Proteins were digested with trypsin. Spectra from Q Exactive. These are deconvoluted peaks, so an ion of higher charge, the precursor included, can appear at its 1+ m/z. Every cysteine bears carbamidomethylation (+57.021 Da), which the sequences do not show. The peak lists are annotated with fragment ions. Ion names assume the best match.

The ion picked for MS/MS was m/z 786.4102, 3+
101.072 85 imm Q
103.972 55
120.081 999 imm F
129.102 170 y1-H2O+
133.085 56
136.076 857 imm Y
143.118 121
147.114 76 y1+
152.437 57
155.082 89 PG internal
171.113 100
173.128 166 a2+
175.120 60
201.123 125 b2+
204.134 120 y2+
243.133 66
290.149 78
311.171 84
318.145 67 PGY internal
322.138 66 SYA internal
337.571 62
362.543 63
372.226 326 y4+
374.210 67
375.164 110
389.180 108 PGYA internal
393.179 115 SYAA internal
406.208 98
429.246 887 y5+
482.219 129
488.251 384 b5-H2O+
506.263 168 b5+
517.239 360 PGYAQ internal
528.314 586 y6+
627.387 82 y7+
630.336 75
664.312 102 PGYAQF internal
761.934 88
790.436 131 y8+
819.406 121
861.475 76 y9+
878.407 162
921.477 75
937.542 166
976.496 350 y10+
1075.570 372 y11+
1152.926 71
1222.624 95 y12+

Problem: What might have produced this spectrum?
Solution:
  ISYAALPGYAQFVDAYVVGPAGK (0.99)

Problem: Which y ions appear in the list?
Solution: y1, y2, y4, y5, y6, y7, y8, y9, y10, y11 and y12.

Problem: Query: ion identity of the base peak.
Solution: Assignment for m/z 120.081: imm F, i.e. the immonium ion of phenylalanine.